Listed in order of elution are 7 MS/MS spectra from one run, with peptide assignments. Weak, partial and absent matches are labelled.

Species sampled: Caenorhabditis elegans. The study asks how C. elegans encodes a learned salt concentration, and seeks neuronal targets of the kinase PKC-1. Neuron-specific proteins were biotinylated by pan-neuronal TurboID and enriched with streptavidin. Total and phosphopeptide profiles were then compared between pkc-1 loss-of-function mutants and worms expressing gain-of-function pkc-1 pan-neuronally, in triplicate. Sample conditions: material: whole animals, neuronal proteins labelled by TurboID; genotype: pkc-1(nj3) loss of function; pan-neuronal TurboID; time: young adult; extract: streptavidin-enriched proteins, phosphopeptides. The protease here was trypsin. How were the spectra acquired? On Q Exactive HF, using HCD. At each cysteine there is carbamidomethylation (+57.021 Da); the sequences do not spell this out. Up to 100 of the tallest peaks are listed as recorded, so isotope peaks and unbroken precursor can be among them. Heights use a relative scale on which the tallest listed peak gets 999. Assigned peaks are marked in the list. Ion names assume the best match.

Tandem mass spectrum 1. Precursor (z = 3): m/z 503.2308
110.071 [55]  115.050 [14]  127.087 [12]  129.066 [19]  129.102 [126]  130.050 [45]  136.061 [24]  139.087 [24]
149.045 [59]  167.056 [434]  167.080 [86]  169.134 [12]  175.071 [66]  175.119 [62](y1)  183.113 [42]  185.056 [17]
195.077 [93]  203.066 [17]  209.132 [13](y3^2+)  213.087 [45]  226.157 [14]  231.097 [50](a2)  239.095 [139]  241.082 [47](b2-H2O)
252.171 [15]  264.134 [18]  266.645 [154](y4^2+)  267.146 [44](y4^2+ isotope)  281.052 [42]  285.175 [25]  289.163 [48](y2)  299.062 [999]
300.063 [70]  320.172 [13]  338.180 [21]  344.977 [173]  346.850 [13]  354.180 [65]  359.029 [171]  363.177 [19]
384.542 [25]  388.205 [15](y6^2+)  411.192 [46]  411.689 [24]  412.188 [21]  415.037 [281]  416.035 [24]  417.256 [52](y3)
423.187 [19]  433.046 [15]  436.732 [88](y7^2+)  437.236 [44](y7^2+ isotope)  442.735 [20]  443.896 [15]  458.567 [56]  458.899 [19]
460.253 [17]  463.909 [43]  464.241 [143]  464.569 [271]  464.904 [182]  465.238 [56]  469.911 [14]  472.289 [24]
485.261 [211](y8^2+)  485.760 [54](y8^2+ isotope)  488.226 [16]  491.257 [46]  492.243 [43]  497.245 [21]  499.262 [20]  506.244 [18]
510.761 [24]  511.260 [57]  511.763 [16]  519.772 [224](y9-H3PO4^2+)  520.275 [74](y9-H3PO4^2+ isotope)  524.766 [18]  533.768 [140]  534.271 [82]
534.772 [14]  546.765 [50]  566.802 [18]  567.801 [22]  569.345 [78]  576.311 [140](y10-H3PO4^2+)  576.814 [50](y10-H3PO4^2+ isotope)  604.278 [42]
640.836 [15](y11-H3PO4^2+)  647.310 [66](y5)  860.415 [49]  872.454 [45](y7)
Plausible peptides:
1) EEIS[+79.9663]PPKDDKNR | 99%
Chemical formula: C59H99N18O26P
Calculated mass: 1506.6716 Da
Share of listed intensity explained: 23%

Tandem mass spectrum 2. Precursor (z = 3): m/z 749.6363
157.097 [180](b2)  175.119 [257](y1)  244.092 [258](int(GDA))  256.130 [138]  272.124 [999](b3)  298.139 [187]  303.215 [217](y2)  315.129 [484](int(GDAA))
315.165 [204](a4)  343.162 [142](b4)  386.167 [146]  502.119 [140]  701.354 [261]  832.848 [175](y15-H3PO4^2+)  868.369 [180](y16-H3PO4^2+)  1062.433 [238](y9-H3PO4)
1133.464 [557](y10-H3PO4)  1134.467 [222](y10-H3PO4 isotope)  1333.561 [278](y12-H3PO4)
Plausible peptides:
1) VGDAAATTEAEADS[+79.9663]DDESEKR | 60%
2) VGDAAATTEAEADSDDES[+79.9663]EKR | 35%
Positional isomers that this scan does not fully resolve.

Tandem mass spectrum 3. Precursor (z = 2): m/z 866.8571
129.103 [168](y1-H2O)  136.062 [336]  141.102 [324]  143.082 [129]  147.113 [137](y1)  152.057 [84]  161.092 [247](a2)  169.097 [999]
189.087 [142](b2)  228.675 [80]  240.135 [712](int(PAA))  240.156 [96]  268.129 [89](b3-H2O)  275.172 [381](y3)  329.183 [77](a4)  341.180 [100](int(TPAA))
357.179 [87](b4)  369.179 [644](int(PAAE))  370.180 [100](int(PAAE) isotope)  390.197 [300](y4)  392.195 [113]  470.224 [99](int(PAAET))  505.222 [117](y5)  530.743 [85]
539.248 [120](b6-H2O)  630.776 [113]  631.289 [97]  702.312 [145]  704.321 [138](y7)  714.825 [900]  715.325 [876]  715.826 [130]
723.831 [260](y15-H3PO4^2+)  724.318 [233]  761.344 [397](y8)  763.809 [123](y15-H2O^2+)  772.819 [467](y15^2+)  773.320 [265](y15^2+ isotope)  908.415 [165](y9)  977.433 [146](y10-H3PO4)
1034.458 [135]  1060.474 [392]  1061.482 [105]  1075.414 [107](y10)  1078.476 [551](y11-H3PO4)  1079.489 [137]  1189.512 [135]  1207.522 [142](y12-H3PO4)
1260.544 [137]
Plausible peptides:
1) STPAAETS[+79.9663]FGAQDDGAK | 98%
Chemical formula: C68H106N19O32P
Calculated mass: 1731.6989 Da
Share of listed intensity explained: 52%

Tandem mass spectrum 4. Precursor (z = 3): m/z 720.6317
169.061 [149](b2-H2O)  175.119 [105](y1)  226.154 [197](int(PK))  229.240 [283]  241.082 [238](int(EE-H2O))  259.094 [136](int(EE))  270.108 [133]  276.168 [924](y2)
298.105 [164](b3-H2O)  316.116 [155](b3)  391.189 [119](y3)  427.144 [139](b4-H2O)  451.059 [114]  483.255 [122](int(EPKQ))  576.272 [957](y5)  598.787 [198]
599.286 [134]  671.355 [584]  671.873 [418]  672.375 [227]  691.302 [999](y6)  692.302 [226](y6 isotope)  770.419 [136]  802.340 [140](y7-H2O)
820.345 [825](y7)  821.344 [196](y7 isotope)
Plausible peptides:
1) EGEEPKQEVS[+79.9663]FEDGQDTR | 90%
Chemical formula: C85H131N24O40P
Calculated mass: 2158.8692 Da
Share of listed intensity explained: 72%

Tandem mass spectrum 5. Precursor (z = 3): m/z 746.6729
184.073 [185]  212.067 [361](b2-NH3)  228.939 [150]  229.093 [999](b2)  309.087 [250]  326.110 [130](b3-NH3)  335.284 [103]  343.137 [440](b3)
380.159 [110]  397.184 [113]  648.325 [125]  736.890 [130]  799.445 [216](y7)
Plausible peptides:
1) NNNVQAIS[+79.9663]LHST[+79.9663]PDRNVAK | 25%
2) NNNVQAISLHS[+79.9663]T[+79.9663]PDRNVAK | 20%
3) NNNVQAIS[+79.9663]LHS[+79.9663]TPDRNVAK | 10%
Positional isomers that this scan does not fully resolve.

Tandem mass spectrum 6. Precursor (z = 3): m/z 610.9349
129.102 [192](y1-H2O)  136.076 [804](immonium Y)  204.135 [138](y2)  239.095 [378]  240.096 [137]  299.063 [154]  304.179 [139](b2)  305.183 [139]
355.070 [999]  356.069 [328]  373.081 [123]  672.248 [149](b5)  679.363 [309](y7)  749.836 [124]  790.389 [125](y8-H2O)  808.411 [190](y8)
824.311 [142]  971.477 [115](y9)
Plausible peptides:
1) RFS[+79.9663]SNSTYESSSLTGK | 45%
2) RFSS[+79.9663]NSTYESSSLTGK | 25%
3) RFSSNS[+79.9663]TYESSSLTGK | 10%
Positional isomers that this scan does not fully resolve.

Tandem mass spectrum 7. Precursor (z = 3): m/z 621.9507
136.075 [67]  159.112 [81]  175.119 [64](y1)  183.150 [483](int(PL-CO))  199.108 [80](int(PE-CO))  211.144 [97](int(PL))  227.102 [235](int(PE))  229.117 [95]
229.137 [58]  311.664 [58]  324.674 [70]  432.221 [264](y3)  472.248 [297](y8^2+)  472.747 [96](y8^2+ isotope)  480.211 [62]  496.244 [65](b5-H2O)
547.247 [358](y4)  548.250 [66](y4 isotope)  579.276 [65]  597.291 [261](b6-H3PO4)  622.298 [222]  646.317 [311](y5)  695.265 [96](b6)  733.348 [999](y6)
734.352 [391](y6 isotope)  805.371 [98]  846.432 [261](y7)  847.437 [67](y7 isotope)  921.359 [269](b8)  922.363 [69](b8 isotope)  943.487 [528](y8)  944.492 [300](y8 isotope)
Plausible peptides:
1) VPESTT[+79.9663]PEPLSVDQER | 45%
2) VPES[+79.9663]TTPEPLSVDQER | 30%
3) VPEST[+79.9663]TPEPLSVDQER | 20%
Positional isomers that this scan does not fully resolve.